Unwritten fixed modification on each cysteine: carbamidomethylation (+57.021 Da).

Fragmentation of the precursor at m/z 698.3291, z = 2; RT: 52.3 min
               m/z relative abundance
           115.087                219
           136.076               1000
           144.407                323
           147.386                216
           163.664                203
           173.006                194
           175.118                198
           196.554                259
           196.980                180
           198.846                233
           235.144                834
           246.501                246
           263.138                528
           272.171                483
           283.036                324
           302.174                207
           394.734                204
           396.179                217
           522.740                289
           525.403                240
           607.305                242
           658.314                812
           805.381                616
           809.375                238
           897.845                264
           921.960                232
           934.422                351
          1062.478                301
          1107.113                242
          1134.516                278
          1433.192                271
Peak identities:
175.12 → y1
272.17 → y2
658.31 → y6
805.38 → y7
934.42 → y8
1062.48 → y9
263.14 → b2
522.74 → y9-18(2+)
235.14 → a2
136.08 → imm Y
Plausible peptides:
  VYAQEFGEEAPR, 0.99
Modified residues: none
Molecular formula: C62H90N16O21
Monoisotopic mass: 1394.6466 Da
Precursor error: -2.1 ppm
Matched intensity: 52%
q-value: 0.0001
Protein's organism: Sparus aurata
Measured neutral mass: 1394.644 Da

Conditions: Source species: Sparus aurata. The sample: material: liver; trial: net handling; time: 45 days. The peptides come from proteins digested with trypsin. Recorded on Q Exactive.